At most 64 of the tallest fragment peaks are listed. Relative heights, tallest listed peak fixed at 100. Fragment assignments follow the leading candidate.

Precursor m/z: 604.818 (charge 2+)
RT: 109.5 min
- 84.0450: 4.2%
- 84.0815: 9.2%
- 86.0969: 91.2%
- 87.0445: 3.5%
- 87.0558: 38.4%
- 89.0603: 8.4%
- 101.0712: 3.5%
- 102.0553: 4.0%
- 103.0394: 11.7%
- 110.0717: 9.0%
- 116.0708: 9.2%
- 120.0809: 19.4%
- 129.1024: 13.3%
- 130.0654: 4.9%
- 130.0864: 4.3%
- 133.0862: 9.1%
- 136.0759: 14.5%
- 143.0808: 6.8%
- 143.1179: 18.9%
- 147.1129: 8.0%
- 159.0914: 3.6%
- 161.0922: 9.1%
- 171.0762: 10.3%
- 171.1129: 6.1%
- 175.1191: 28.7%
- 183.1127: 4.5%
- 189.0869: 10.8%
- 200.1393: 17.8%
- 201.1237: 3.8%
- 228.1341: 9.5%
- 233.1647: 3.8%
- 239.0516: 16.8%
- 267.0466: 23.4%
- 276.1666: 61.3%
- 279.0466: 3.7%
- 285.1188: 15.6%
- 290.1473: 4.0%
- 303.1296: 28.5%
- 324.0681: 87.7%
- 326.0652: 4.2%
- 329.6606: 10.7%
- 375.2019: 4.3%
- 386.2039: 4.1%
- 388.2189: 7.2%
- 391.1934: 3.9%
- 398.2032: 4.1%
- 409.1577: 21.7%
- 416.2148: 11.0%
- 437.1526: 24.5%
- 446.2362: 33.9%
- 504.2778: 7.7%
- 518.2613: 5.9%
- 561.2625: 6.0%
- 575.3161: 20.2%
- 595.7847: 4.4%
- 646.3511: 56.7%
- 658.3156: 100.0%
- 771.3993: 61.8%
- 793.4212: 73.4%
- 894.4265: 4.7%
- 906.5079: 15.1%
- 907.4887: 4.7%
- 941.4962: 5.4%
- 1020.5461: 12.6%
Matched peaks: 175.1191 = y1 +R, 276.1666 = y2 +T, 391.1934 = y3 +D, 504.2778 = y4 +L, 575.3161 = y5 +A, 646.3511 = y6 +A, 793.4212 = y7 +F, 906.5079 = y8 +L, 1020.5461 = y9 +N, 189.0869 = b2 +ST, 303.1296 = b3 +N, 416.2148 = b4 +L, 171.0762 = b2-H2O, 285.1188 = b3-H2O, 398.2032 = b4-H2O, 161.0922 = a2, 388.2189 = a4, 143.0808 = int AA, 200.1393 = int NL-CO, 228.1341 = int NL, 290.1473 = int FAA, 375.2019 = int NLF, 446.2362 = int NLFA, 86.0969 = immonium L/I, 87.0558 = immonium N, 120.0809 = immonium F
Candidate: STNLFAALDTR
Confidence: very strong
PTMs: none | Calculated mass: 1207.6197 Da | Share of listed intensity explained: 52% | Cleavages seen: 9 of 10 | Neutral mass: 1207.621 Da | Peptide ends: one end was not made by the enzyme | Order not shown by the fragments: S1-T2

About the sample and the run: Taxonomy: Arabidopsis thaliana. Sample conditions: material: seedlings; time: 8 days growth, 6 h biotin labelling; medium: liquid medium; extract: streptavidin-purified biotinylated proteins, on-bead trypsin digest. Digested with trypsin. Acquired on Q Exactive Plus.